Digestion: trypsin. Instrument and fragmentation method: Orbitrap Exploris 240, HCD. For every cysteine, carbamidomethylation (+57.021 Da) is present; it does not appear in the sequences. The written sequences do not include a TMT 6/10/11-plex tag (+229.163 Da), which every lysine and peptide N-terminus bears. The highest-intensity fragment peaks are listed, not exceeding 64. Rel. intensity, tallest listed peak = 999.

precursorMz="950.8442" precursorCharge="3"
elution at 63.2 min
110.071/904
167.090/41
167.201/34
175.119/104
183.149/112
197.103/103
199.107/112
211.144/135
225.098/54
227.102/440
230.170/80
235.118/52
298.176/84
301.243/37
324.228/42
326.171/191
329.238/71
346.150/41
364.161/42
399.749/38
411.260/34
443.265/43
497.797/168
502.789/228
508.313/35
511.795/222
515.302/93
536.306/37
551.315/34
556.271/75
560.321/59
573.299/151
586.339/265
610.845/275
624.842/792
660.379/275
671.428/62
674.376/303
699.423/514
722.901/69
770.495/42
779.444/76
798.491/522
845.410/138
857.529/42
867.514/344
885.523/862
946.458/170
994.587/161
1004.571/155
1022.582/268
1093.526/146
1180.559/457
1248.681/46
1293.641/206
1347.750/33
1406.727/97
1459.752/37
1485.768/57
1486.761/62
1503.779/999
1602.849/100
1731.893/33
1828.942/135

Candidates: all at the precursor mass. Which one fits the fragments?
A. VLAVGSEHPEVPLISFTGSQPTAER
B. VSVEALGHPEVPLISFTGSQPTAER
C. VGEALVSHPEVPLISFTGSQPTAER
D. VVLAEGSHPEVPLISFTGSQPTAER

(C)

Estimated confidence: 0.99
Assignments:
110.071	imm. H
175.119	y1
183.149	int. PL-CO
197.103	int. SH-CO
199.107	int. PT
211.144	int. PL
225.098	int. SH
227.102	int. PE
230.170	tag ion
235.118	int. HP
301.243	a1
324.228	int. PLI
326.171	int. PEV
329.238	b1
346.150	int. HPE-H2O
364.161	int. HPE
411.260	int. PLIS
502.789	b8-H2O(2+)
511.795	b8(2+)
515.302	b3
536.306	int. PEVPL
551.315	b9-H2O(2+)
556.271	y5-NH3
560.321	b9(2+)
573.299	y5
586.339	b4
624.842	b10(2+)
671.428	a5
674.376	b11(2+)
699.423	b5
722.901	b12(2+)
770.495	a6
779.444	b13(2+)
798.491	b6
845.410	y8
857.529	a7
867.514	b7-H2O
885.523	b7
946.458	y9
994.587	a8
1004.571	b8-H2O
1022.582	b8
1093.526	y10
1180.559	y11
1248.681	b10
1293.641	y12
1347.750	b11
1406.727	y13
1485.768	y14-H2O
1486.761	y14-NH3
1503.779	y14
1602.849	y15
1731.893	y16
1828.942	y17